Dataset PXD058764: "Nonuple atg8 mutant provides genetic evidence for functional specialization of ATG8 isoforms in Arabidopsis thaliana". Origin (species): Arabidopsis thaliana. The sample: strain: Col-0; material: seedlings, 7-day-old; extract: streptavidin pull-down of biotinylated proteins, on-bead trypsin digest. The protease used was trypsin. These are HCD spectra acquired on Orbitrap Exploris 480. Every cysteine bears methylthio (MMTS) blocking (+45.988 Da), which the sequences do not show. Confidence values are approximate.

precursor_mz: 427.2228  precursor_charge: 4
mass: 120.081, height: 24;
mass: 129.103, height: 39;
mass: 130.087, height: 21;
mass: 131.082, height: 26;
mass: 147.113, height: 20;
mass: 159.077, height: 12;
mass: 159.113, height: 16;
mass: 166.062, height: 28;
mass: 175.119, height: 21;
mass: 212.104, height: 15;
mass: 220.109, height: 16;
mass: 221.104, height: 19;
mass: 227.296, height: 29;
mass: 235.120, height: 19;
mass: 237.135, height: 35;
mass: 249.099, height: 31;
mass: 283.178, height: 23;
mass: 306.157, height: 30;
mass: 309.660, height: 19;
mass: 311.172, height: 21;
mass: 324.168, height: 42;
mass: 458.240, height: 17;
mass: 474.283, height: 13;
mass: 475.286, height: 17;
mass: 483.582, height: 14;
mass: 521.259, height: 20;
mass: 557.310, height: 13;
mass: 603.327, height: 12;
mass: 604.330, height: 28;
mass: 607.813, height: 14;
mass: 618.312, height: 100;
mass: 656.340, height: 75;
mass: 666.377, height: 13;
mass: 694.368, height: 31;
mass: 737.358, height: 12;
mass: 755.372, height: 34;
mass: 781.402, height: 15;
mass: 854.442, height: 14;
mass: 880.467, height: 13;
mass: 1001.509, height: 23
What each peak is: [(147.11, "y1"), (521.26, "y5"), (618.31, "y6"), (309.66, "y6^2"), (755.37, "y7"), (854.44, "y8"), (1001.51, "y9"), (607.81, "y12^2"), (656.34, "y13^2"), (483.58, "y14^3"), (159.08, "b2"), (129.10, "y1-H2O"), (130.09, "y1-NH3"), (737.36, "y7-H2O"), (131.08, "a2"), (212.10, "internal PGG"), (235.12, "internal HP"), (237.14, "internal VH"), (306.16, "internal SVH-H2O"), (311.17, "internal PGGV"), (324.17, "internal SVH"), (458.24, "internal PGGVF"), (557.31, "internal PGGVFV"), (120.08, "imm. F")]
Peptide call: ASVHPGGVFVHPSGTEK (confidence 0.99)
Modifications: none; Monoisotopic mass: 1704.8584 Da; Precursor mass error: +2.2 ppm; Explained intensity: 67%; Order not fixed by the main ion series: A1-S2, G6-V8, S13-E16